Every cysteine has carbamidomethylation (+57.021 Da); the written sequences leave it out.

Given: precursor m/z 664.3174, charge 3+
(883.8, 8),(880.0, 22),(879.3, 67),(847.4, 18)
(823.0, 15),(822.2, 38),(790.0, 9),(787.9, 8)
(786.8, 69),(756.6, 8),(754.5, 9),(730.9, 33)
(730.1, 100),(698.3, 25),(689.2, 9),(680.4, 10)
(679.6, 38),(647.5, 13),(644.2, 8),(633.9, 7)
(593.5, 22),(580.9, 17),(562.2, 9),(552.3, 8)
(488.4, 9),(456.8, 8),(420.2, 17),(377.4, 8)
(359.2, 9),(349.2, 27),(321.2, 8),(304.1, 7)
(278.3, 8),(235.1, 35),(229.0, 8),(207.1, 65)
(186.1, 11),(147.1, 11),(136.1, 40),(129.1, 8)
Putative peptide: AYNAITGDYKWEKM(ox)ER
Conf.: 90%
Other possibilities: nothing close
Calculated monoisotopic mass: 1989.9255 Da | Bond coverage: 7 of 15 | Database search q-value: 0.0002 | Neutral mass: 1989.930 Da
Ion assignments:
* 136.1 = imm Y
* 207.1 = a2
* 235.1 = b2
* 304.1 = y2
* 321.2 = a3
* 349.2 = b3
* 420.2 = b4
* 593.5 = y8 2+
* 679.6 = y10 2+
* 730.1 = y11 2+
* 786.8 = y12 2+
* 822.2 = y13 2+
* 879.3 = y14 2+

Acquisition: Sample source (organism): Methylorubrum extorquens PA1. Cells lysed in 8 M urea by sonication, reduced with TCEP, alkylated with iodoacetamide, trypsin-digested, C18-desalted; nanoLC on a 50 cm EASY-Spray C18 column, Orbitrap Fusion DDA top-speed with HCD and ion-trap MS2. Recorded for this sample: strain: PA1; material: bacterial cells. Enzymatic digestion was performed using trypsin. Acquired on Orbitrap Fusion with HCD. MS2 resolution: low (0.5 m/z tolerance).